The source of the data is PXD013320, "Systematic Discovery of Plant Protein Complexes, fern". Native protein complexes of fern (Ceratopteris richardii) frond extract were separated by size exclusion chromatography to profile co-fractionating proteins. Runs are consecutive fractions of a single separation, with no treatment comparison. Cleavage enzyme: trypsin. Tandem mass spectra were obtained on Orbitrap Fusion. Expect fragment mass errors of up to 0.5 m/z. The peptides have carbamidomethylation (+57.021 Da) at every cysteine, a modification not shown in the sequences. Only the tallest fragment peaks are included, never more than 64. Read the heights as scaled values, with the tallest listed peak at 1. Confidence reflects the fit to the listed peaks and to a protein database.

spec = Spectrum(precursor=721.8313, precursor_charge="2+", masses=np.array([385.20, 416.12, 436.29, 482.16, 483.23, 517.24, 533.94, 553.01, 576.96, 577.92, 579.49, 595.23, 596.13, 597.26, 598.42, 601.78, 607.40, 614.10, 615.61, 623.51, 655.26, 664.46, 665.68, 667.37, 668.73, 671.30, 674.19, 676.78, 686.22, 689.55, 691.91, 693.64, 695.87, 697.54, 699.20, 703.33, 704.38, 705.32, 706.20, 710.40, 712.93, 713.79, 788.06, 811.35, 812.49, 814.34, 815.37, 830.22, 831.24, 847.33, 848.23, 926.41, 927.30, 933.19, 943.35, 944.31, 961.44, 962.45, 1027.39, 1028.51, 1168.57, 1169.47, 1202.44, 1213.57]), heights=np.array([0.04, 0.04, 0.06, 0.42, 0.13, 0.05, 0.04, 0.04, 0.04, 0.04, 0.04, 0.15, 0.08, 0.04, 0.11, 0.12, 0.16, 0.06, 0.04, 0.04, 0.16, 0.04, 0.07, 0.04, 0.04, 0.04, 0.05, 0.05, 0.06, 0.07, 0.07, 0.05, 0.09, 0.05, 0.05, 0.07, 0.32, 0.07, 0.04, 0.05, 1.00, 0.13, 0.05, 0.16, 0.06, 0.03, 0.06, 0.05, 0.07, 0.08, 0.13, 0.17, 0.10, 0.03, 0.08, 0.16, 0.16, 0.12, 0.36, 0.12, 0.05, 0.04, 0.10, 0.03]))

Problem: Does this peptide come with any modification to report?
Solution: No, none to report.

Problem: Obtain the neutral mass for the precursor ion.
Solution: By the relation M = (m/z − 1.00728) × 2, M is 1441.648 Da.

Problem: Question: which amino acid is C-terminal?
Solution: Residue: lysine (K).

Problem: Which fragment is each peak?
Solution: 385.20 -> y3 | 416.12 -> b3 | 482.16 -> y4 | 483.23 -> y4 isotope | 517.24 -> b4 | 595.23 -> y5 | 598.42 -> b10++ or y10-H2O++ | 607.40 -> y10++ | 614.10 -> b5-H2O | 655.26 -> y11-H2O++ | 710.40 -> y6 | 712.93 -> precursor-H2O++ | 811.35 -> y7 | 812.49 -> y7 isotope | 830.22 -> b7-H2O | 831.24 -> b7-NH3 | 848.23 -> b7 | 926.41 -> y8 | 927.30 -> y8 isotope | 943.35 -> b8-H2O | 944.31 -> b8-NH3 | 961.44 -> b8 | 962.45 -> b8 isotope | 1027.39 -> y9 | 1028.51 -> y9 isotope | 1213.57 -> y10

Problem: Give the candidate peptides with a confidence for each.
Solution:
1. DNWTDTDLPHTK, 99%

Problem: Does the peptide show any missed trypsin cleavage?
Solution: The peptide contains none.

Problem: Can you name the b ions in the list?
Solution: b3, b4, b7 and b8.

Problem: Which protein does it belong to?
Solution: Phosphatidylinositol-specific phospholipase C X domain-containing protein (KP509_10G080100, A0A8T2U107), residues 210 to 221.